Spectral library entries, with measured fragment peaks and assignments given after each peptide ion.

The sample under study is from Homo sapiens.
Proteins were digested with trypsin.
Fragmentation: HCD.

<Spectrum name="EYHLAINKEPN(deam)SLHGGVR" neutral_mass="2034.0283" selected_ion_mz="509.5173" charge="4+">
<mzs>185.1646 201.1231 226.1181 251.1496 263.1478 265.1175 272.1709 363.2057 388.2300 412.1609 420.7195 430.1720 436.1929 460.2415 468.2935 469.2434 500.7654 501.0087 505.0121 505.2627 524.7620 525.3011 529.2716 532.2660 540.7766 543.2537 596.2817 614.2946 630.3220 638.3800 705.3402 709.3688 719.4419 725.4039 727.3763 818.4240 820.3312 834.4076 840.4326 937.4877</mzs>
<intensities>103 172 256 145 299 187 118 145 564 252 235 200 115 118 206 999 187 122 136 240 267 283 122 130 100 108 306 167 104 127 217 133 99 179 98 251 108 297 300 202</intensities>
<ann>"" "int(SL)" "" "int(HL)" "y5++" "a2" "" "y7++" "y4" "b3-H2O" "y8++" "b3" "" "y9-H2O++" "" "y9++" "" "" "prec-H2O++++" "prec-NH3++++" "y10-H2O++" "" "" "" "b9-H2O++" "b4" "b5-H2O" "b5" "" "" "" "b6-H2O" "" "y7" "b6" "" "" "" "y8" "y9"</ann>
</Spectrum>
Match probability: 99%

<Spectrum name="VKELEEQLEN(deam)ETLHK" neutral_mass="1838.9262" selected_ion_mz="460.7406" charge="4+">
<mzs>102.0554 110.0715 120.0809 129.1024 130.0500 130.0864 136.0758 137.1165 147.1127 167.0815 173.1285 187.1442 197.1286 201.1235 215.1389 240.0978 243.1339 266.1606 284.1717 305.1717 359.0284 371.6908 399.2235 411.2058 427.2060 429.0893 436.2099 468.2495 492.7543 498.3052 514.2322 548.2739 597.2969 621.2880 626.3136 627.3483 661.2995 742.3729 853.4069 871.4148</mzs>
<intensities>840 330 756 799 232 208 594 199 377 180 463 192 326 217 485 202 344 187 509 174 387 276 207 181 554 394 180 180 243 375 227 340 173 382 227 262 193 999 235 454</intensities>
<ann>"immonium E" "immonium H" "" "y1-H2O" "" "y1-NH3" "" "" "y1" "" "" "" "" "" "" "" "" "y2-H2O" "y2" "y5-H2O++" "" "y6++" "" "" "y7-H2O++" "" "y7++" "" "y8++" "y4" "" "y9-NH3++" "" "" "" "y5" "" "y6" "y7-H2O" "y7"</ann>
</Spectrum>
Match probability: 99%

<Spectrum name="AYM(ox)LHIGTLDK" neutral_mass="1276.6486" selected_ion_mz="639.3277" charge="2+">
<mzs>129.1022 130.0864 136.0756 147.1128 207.1127 235.1076 244.1286 262.1400 318.1458 331.1963 345.2166 375.2267 382.1429 392.2271 448.7692 476.2771 490.2816 522.2804 533.2927 568.2852 571.8138 572.3233 603.8122 604.3015 607.3317 630.3419 632.2870 646.3764 745.3738 783.4348 885.4595 896.5178 897.5460 903.4882 979.5604 980.5836 1043.6088 1044.5991 1067.5961 1131.5520</mzs>
<intensities>300 240 484 535 999 550 102 550 142 160 92 98 355 95 84 74 161 326 446 109 145 98 256 212 806 93 201 334 149 574 75 413 98 98 201 87 278 91 85 136</intensities>
<ann>"y1-H2O" "y1-NH3" "immonium Y" "y1" "a2" "b2" "y2-H2O" "y2" "b3-CH4SO" "" "" "y3" "b3" "" "y8++" "y4" "y9-CH4SO++" "y9++" "y5" "b5-CH4SO" "y10-CH4SO++" "" "y10++" "" "prec-CH4SO++" "" "b5" "y6" "b6" "y7" "" "y8" "" "" "y9-CH4SO" "" "" "" "" "b10"</ann>
</Spectrum>
Match probability: 99%

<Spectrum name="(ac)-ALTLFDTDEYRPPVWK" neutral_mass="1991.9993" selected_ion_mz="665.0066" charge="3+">
<mzs>120.0812 130.0865 147.1130 159.0921 187.1445 197.1290 215.1397 227.1394 233.1652 263.1026 282.1818 288.1706 294.9520 298.1564 310.1768 328.1867 333.1927 395.2670 423.2609 608.3600 626.3672 645.8289 703.3434 776.8774 782.4661 833.4165 927.3766 945.5337 958.4620 1073.4915 1074.5647 1075.5817 1189.6088 1190.5953 1192.5708 1220.5593 1221.5797 1290.6439 1405.6730 1406.6592</mzs>
<intensities>177 92 103 200 328 290 131 390 95 101 68 71 80 70 999 220 239 113 203 61 325 193 139 301 112 93 101 142 81 65 80 66 90 69 84 146 86 93 67 100</intensities>
<ann>"immonium F" "y1-NH3" "y1" "immonium W" "int(LT-CO)" "int(PV)" "int(LT)" "b2" "" "int(FD)" "" "" "" "" "b3-H2O" "b3" "y2" "" "b4-H2O" "" "y5" "y10++" "y11++" "y12++" "y6" "y13++" "" "y7" "" "" "y8" "" "y9" "" "" "" "" "y10" "y11" ""</ann>
</Spectrum>
Match probability: 99%